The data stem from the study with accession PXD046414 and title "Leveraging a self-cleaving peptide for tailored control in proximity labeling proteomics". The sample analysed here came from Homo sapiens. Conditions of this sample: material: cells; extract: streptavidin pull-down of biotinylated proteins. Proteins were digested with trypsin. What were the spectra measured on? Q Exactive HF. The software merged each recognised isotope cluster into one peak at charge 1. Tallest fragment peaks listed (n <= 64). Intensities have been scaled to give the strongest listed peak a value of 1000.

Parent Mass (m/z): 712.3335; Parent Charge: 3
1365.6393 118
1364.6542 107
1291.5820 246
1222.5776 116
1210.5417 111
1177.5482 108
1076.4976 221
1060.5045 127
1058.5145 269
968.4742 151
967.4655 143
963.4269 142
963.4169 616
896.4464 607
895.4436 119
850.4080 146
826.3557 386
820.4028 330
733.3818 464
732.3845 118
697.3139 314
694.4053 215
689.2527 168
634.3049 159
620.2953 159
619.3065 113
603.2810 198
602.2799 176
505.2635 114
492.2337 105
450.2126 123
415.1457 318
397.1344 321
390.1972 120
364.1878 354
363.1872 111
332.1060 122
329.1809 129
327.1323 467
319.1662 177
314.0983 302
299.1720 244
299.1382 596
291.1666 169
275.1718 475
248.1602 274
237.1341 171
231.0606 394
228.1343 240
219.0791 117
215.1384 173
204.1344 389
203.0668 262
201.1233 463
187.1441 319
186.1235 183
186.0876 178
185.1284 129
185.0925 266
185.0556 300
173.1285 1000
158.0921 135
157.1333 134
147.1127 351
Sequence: DDTTLNALNTLHESGYDAGK - very high, 99%
Mods: none | Bond coverage: 12 of 19 | Source protein: Arginine-glutamic acid dipeptide repeats protein (RERE, Q9P2R6) | Location: 359-378 | Protein's organism: Homo sapiens | Stretches of unproven order: T4-L8, S14-Y16
Peaks accounted for: 147.1127 is y1 | 186.1235 is y2-H2O | 203.0668 is a2 | 204.1344 is y2 | 231.0606 is b2 | 275.1718 is y3 | 299.1720 is internal LNA | 314.0983 is b3-H2O | 329.1809 is internal TLN | 332.1060 is b3 | 390.1972 is y4 | 415.1457 is b4-H2O | 697.3139 is y7 | 826.3557 is y8 | 963.4169 is y9 | 1076.4976 is y10 | 1177.5482 is y11 | 1291.5820 is y12